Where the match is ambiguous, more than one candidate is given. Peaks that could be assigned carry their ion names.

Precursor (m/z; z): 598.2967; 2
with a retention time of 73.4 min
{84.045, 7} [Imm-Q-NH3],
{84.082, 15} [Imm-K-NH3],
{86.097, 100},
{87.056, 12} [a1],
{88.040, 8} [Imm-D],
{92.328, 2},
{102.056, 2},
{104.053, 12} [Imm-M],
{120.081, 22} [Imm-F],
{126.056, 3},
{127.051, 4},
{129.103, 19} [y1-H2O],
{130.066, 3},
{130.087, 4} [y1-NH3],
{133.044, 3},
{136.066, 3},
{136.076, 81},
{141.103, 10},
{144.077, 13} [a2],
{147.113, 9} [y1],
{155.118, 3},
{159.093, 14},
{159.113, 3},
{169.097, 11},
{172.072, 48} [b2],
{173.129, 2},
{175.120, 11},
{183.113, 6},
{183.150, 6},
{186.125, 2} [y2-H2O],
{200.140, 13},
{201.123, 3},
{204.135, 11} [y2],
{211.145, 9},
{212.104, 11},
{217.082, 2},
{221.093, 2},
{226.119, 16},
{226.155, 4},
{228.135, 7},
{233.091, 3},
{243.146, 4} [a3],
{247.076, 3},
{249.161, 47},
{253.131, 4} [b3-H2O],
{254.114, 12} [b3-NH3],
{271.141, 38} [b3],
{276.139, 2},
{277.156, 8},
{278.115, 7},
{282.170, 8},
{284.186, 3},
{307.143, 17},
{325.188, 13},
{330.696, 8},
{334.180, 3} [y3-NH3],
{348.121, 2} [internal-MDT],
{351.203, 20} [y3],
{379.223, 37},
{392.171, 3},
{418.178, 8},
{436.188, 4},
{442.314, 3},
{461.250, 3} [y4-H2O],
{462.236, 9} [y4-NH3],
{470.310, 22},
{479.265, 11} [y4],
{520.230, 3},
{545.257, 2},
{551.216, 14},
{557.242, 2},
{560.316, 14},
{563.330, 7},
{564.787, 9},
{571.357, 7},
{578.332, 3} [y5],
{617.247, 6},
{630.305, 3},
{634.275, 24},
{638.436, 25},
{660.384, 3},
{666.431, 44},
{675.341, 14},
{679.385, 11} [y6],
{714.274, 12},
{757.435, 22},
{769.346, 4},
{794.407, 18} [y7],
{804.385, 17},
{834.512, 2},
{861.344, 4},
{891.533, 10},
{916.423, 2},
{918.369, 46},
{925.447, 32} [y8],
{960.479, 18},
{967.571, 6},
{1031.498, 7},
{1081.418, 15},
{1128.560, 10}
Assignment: NGVMDTVQFGK
Reliability: firm, 99%
Modifications: none
Molecular formula: C51H82N14O17S
Calculated monoisotopic mass: 1194.5703 Da
Bond coverage: 9 of 10
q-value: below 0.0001
Taxon: Mus musculus
Order not shown by the fragments: N1-G2
Probably co-isolated: RVTIPVPAGVEDGQTVR, charge 3, m/z 598.67; its peaks: y1 = 175.12, b4 = 470.31, y5 = 560.32, b6 = 666.43, y6 = 675.34, y7 = 804.39, y9 = 960.48, y11 = 1128.56

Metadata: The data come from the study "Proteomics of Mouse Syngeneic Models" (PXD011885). The biological material was derived from Mus musculus. Conditions of this sample: strain: RENCA; tumor type: renal cancer; extract: membrane-enriched fraction. Peptides were generated by digestion with trypsin. Data were collected with HCD fragmentation on Q Exactive.